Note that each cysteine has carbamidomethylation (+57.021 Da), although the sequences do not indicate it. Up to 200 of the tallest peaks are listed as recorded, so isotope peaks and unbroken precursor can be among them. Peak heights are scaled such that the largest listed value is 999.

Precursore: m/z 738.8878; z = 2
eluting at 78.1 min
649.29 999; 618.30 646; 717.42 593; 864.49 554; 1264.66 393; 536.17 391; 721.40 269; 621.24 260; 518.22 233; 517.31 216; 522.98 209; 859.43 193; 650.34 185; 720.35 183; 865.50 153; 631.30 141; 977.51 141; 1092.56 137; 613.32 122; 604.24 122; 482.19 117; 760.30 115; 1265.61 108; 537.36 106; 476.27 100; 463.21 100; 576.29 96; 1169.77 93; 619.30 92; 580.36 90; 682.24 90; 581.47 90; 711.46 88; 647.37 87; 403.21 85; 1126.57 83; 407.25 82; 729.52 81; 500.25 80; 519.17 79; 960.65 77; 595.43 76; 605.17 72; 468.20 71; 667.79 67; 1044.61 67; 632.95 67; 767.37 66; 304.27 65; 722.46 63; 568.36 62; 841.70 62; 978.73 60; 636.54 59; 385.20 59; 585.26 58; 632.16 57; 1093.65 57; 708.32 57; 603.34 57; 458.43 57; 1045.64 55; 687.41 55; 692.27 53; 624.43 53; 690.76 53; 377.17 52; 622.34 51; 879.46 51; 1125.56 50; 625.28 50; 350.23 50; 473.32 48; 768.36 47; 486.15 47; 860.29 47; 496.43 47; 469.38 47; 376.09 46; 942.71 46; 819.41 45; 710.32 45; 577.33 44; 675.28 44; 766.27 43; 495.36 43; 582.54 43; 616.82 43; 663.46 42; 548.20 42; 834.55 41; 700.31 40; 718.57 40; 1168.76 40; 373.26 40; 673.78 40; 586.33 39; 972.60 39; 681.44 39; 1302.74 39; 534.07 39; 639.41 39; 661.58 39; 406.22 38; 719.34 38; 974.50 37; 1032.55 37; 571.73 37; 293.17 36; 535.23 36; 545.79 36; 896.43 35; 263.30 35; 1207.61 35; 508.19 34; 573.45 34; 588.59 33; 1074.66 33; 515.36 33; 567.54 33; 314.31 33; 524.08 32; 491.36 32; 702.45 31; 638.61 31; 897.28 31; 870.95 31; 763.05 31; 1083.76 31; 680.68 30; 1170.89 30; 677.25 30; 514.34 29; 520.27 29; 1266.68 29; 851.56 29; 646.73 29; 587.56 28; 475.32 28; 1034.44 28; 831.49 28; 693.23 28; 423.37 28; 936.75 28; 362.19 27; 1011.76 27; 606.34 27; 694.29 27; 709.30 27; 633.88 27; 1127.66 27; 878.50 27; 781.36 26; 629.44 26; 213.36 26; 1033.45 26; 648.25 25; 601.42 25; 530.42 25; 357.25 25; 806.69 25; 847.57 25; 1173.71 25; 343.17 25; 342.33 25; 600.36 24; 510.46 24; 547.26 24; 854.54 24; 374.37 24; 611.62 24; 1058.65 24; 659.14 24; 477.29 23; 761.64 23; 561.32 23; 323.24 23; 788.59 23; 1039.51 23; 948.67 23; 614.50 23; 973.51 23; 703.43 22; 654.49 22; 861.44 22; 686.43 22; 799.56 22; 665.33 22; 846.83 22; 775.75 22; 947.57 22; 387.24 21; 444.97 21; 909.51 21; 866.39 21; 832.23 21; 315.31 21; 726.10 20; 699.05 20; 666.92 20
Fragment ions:
| m/z | ion |
|---|---|
| 403.21 | y3 |
| 517.31 | y4 |
| 618.30 | y5 |
| 717.42 | y6 |
| 864.49 | y7 |
| 977.51 | y8 |
| 1092.56 | y9 |
| 1207.61 | y10 |
| 604.24 | y10^2 |
| 1264.66 | y11 |
| 500.25 | b5 |
| 613.32 | b6 |
| 760.30 | b7 |
| 859.43 | b8 |
| 1173.71 | b11 |
| 1302.74 | b12 |
| 482.19 | b5-18 |
| 357.25 | a4 |
| 614.50 | b6 13C |
| 619.30 | y5 13C |
| 718.57 | y6 13C |
| 860.29 | b8 13C |
| 865.50 | y7 13C |
| 1093.65 | y9 13C |
| 1265.61 | y11 13C |
Ranked matches:
- LVGDDLFVTNVER [near certain, 99%]
Elemental formula: C65H105N17O22 | Backbone bonds with an ion: 11 of 12 | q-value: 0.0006 | Observed mass: 1475.761 Da | Termini: one end was not made by the enzyme | Stretches of unproven order: L1-V2

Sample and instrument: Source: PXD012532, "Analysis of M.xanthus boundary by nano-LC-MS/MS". The sample comes from Myxococcus xanthus DK 1622. Recorded for this sample: strain: DK1622; material: colony cells from interaction zone; medium: CTT agar (1.5%); pairing: wild type with wild type (non-boundary); genotype: wild type. Cleaved with trypsin. Spectra were acquired by CID fragmentation; the instrument was LTQ Orbitrap Velos. Low-resolution MS/MS; allow 0.5 m/z on fragment masses.